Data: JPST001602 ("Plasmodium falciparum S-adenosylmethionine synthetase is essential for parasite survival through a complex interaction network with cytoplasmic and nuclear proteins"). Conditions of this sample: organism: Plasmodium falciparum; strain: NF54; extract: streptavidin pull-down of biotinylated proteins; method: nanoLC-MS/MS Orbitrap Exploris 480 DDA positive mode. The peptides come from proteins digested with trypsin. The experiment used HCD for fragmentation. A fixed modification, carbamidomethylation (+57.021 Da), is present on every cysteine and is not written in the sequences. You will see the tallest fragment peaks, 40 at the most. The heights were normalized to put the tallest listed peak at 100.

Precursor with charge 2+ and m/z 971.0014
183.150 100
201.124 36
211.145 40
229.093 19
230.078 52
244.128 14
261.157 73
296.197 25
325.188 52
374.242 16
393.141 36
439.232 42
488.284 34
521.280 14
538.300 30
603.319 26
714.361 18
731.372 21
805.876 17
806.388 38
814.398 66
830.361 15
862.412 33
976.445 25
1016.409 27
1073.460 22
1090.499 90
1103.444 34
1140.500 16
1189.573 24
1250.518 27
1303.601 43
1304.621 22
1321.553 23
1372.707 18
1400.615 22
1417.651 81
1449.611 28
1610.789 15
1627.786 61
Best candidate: LSIPINNVNNMQDNINK
P(correct): 0.99
Mods: none
Chemical formula: C81H137N25O28S
Calculated monoisotopic mass: 1939.9786 Da
Precursor error: +5.0 ppm
Explained intensity: 76%
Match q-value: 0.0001
Fragment ions: 183.150 = int IP-28, 201.124 = b_2, 211.145 = int IP, 229.093 = int NN, 230.078 = int DN, 244.128 = y_2-17, 261.157 = y_2, 296.197 = b_3-18, 325.188 = int PIN, 374.242 = y_3, 439.232 = int PINN, 488.284 = y_4, 538.300 = int PINNV, 603.319 = y_5, 731.372 = y_6, 805.876 = y_14-17(2+), 814.398 = y_14(2+), 862.412 = y_7, 976.445 = y_8, 1073.460 = y_9-17, 1090.499 = y_9, 1189.573 = y_10, 1303.601 = y_11, 1400.615 = y_12-17, 1417.651 = y_12, 1627.786 = y_14